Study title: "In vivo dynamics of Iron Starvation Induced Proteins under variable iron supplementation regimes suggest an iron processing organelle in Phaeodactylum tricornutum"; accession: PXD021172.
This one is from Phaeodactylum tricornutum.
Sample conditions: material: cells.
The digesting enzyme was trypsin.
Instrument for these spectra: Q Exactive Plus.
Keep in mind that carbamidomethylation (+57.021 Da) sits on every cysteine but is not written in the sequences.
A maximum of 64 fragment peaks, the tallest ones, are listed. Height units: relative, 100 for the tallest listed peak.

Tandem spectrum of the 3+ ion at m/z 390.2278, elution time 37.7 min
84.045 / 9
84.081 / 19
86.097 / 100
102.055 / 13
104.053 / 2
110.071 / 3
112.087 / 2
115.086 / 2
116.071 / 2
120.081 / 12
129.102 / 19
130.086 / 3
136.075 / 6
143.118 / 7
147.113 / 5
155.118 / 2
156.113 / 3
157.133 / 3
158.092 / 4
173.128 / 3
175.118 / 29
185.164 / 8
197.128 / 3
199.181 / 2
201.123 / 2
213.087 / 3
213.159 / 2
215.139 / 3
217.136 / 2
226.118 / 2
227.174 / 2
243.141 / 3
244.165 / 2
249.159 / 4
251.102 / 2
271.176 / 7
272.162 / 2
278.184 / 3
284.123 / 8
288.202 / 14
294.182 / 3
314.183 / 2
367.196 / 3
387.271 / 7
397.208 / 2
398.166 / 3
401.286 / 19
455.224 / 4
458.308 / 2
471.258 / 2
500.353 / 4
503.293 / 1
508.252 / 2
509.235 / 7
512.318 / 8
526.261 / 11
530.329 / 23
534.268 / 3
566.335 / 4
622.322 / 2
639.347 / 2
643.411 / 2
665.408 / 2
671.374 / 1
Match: KNPDALELLR (secure, 99%)
Modifications: none
Formula: C51H89N15O16
Calculated monoisotopic mass: 1167.6612 Da
Bonds covered: 6 of 9
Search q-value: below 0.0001
From protein: Argininosuccinate lyase (PHATRDRAFT_34526, B7FV31)
Species: Phaeodactylum tricornutum
Measured neutral mass: 1167.662 Da
Fragment assignments:
mz,ion
84.05,imm E-H2O
84.08,imm K-NH3
86.10,imm L/I
102.06,imm E
112.09,imm R-NH3
158.09,y1-NH3
175.12,y1
199.18,int LL-CO
213.09,int PD
226.12,b2-NH3
227.17,int LL
271.18,y2-NH3
284.12,int PDA
288.20,y2
397.21,int PDAL
398.17,int NPDA
401.29,y3
455.22,b4
508.25,b5-H2O
509.24,b5-NH3
512.32,y4-H2O
526.26,b5
530.33,y4
622.32,b6-NH3
639.35,b6
643.41,y5